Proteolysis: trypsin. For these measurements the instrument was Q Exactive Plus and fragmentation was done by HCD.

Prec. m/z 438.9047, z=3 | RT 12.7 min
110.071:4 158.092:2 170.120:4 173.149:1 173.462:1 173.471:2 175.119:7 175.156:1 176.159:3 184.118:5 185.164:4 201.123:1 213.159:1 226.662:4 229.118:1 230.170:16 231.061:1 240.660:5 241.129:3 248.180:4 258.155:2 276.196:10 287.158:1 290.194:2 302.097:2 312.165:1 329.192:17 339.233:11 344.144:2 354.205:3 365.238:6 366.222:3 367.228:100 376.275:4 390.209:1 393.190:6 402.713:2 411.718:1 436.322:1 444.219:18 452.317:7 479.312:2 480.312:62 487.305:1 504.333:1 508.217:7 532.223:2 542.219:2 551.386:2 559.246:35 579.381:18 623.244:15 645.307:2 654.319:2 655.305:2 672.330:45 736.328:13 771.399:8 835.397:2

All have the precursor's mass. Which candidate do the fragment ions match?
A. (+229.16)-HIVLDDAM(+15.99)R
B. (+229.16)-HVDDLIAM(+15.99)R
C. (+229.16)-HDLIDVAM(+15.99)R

A, sequence (+229.16)-HIVLDDAM(+15.99)R.

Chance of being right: 99%
Marked peaks:
* 175.119 = y(1)+ +R
* 393.190 = y(3)+ +AM(+15.99)
* 508.217 = y(4)+ +D
* 623.244 = y(5)+ +D
* 736.328 = y(6)+ +L
* 835.397 = y(7)+ +V
* 367.228 = b(1)+ +(+229.16)-H
* 184.118 = b(1)++
* 480.312 = b(2)+ +I
* 240.660 = b(2)++
* 579.381 = b(3)+ +V
* 290.194 = b(3)++
* 158.092 = y(1)-NH3+
* 258.155 = y(2)-CH4SO+
* 329.192 = y(3)-CH4SO+
* 444.219 = y(4)-CH4SO+
* 559.246 = y(5)-CH4SO+
* 672.330 = y(6)-CH4SO+
* 771.399 = y(7)-CH4SO+
* 339.233 = a(1)+
* 452.317 = a(2)+
* 551.386 = a(3)+
* 185.164 = IV-CO internal
* 201.123 = LD-CO internal
* 213.159 = IV internal
* 229.118 = LD internal
* 231.061 = DD internal
* 302.097 = DDA internal
* 344.144 = LDD internal
* 110.071 = imm. H
* 230.170 = whole tag